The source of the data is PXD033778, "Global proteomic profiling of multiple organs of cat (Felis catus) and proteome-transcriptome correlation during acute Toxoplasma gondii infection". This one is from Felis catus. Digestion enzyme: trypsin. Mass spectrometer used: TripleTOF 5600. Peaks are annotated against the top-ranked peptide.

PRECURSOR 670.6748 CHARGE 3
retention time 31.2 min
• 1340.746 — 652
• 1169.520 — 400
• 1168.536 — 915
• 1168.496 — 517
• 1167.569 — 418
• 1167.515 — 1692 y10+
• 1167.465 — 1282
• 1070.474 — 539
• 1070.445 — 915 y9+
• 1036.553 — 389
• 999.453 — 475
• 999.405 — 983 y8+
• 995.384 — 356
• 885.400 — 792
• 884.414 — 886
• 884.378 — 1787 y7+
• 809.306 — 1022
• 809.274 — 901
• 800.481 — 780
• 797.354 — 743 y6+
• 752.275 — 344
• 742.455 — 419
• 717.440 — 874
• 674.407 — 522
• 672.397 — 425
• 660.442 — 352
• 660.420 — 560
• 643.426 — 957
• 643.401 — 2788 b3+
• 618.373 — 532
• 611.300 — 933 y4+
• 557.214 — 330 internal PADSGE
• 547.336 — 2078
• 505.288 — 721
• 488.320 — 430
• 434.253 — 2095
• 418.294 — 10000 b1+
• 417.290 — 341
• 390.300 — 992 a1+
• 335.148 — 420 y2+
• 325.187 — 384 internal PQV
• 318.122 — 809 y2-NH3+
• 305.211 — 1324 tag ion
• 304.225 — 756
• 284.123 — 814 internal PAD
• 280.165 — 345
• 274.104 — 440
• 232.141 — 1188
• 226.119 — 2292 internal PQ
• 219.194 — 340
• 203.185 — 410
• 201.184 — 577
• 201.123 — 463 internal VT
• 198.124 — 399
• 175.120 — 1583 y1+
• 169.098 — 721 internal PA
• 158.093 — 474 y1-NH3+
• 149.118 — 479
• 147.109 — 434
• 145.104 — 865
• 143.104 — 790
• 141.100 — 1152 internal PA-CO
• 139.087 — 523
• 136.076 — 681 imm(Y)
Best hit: [+304.2054]-LPQVTPADSGEYIC[+57.0215]R
Confidence: 99%
Modifications: an iTRAQ 8-plex tag on the N-terminus and carbamidomethylation on C14; Formula: C80[13C]7H140N23[15N]O28S; Calculated monoisotopic mass: 2009.0195 Da; Precursor mass error: -8.4 ppm; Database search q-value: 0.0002; Precursor neutral mass: 2009.003 Da